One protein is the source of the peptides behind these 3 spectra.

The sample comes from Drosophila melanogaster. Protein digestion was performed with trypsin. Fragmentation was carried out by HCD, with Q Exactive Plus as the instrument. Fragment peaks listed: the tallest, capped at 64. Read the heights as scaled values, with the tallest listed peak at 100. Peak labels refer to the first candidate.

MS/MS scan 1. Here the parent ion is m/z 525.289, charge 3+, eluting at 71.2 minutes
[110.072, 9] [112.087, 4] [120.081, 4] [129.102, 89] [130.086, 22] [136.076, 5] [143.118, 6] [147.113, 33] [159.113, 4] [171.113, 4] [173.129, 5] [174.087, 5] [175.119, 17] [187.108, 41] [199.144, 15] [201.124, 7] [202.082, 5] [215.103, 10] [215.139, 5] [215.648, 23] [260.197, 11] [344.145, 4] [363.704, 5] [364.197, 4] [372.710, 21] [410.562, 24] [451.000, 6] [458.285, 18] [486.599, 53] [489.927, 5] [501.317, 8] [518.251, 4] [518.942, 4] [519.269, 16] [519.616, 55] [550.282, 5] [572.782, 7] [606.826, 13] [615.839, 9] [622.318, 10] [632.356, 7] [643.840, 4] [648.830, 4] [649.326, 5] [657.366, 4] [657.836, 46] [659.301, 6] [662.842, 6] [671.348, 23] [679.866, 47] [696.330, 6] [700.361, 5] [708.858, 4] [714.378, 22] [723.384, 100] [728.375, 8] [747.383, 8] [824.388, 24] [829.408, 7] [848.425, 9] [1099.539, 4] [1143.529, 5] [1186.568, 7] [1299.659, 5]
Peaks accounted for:
m/z 723.38: y(14)++
m/z 129.10: y(1)-H2O
m/z 519.62: p-NH3+++
m/z 679.87: y(13)++
m/z 657.84: b(13)++
m/z 147.11: y(1)
m/z 671.35: y(13)-NH3++
m/z 714.38: b(14)++
m/z 130.09: y(1)-NH3
m/z 458.29: y(8)++
m/z 260.20: y(2)
m/z 622.32: b(12)++
m/z 615.84: y(11)++
m/z 572.78: b(11)++
m/z 143.12: int. VA-CO
m/z 659.30: b(7)
m/z 649.33: b(13)-NH3++
m/z 112.09: immonium R-NH3
m/z 648.83: b(13)-H2O++
m/z 171.11: int. VA
Suggested sequence: KSGAGEESRLEVAIK
How sure: 99%

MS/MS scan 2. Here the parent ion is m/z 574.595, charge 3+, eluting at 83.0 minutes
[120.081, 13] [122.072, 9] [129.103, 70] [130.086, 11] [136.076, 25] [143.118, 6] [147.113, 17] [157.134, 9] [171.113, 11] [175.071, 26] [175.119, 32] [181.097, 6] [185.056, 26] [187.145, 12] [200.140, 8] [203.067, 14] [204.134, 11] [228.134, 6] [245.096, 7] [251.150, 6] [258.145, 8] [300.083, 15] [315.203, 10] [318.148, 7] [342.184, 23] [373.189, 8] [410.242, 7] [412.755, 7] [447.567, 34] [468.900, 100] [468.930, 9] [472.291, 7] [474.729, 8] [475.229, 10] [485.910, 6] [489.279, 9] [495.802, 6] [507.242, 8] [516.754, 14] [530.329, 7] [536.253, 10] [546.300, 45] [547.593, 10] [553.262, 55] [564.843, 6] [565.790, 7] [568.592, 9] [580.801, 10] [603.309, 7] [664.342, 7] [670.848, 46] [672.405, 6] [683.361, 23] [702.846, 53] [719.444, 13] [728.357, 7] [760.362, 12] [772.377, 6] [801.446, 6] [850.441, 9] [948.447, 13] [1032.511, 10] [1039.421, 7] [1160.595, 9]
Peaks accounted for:
m/z 468.90: y(11)+++
m/z 553.26: p-CH4SO+++
m/z 702.85: y(11)++
m/z 670.85: y(11)-CH4SO++
m/z 546.30: y(5)
m/z 175.12: y(1)
m/z 175.07: a(2)
m/z 185.06: b(2)-H2O
m/z 136.08: immonium Y
m/z 342.18: y(6)++
m/z 683.36: y(6)
m/z 300.08: b(3)-H2O
m/z 516.75: y(8)++
m/z 203.07: b(2)
m/z 760.36: y(12)++
m/z 536.25: y(13)+++
m/z 580.80: y(9)++
m/z 1032.51: y(8)
m/z 489.28: y(4)
m/z 1160.60: y(9)
m/z 568.59: p-H2O+++
m/z 507.24: y(12)+++
m/z 373.19: int. PM(+15.99)K
m/z 728.36: y(12)-CH4SO++
m/z 1039.42: b(8)
Suggested sequence: DSDPM(+15.99)KWYHGNLSR
How sure: 99%

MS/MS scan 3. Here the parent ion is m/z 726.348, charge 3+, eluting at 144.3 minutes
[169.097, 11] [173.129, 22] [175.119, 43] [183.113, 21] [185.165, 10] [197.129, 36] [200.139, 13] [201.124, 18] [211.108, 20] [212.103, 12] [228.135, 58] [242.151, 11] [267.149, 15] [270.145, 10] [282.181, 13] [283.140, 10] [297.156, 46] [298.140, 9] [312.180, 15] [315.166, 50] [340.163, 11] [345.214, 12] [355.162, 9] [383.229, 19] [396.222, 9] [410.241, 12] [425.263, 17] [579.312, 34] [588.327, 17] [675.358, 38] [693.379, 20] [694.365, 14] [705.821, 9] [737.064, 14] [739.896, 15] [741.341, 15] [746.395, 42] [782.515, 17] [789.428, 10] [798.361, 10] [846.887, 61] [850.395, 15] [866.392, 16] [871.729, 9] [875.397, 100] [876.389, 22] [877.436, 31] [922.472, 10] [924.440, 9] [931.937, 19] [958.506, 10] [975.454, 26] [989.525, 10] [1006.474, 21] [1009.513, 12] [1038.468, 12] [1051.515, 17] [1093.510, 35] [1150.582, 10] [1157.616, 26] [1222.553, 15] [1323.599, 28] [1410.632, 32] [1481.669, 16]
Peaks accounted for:
m/z 875.40: y(16)++
m/z 846.89: y(15)++
m/z 228.14: b(2)
m/z 315.17: b(3)
m/z 297.16: b(3)-H2O
m/z 175.12: y(1)
m/z 746.40: y(6)
m/z 675.36: y(5)
m/z 1093.51: y(9)
m/z 1410.63: y(12)
m/z 877.44: y(7)
m/z 1323.60: y(11)
m/z 975.45: y(18)++
m/z 173.13: int. SL-CO
m/z 1006.47: y(8)
m/z 183.11: int. SL-H2O
m/z 211.11: b(2)-NH3
m/z 931.94: y(17)++
m/z 201.12: int. SL
m/z 425.26: y(3)
m/z 588.33: y(4)
m/z 866.39: y(16)-H2O++
m/z 1481.67: y(13)
m/z 1222.55: y(10)
m/z 741.34: y(13)++
m/z 312.18: y(2)
m/z 200.14: a(2)
m/z 410.24: b(4)-H2O
m/z 212.10: int. PN
m/z 340.16: int. GPNA
m/z 798.36: y(14)++
m/z 283.14: int. PNA
m/z 298.14: b(3)-NH3
m/z 705.82: y(12)++
Suggested sequence: LNSLGPNASTESEMASYLHR
How sure: 99%

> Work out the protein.
Tyrosine-protein kinase Shark (Shark, Q24145).

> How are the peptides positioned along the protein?
DSDPMKWYHGNLSR (4-17), LNSLGPNASTESEMASYLHR (615-634), KSGAGEESRLEVAIK (684-698).

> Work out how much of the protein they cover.
49 of 939 residues covered (5%).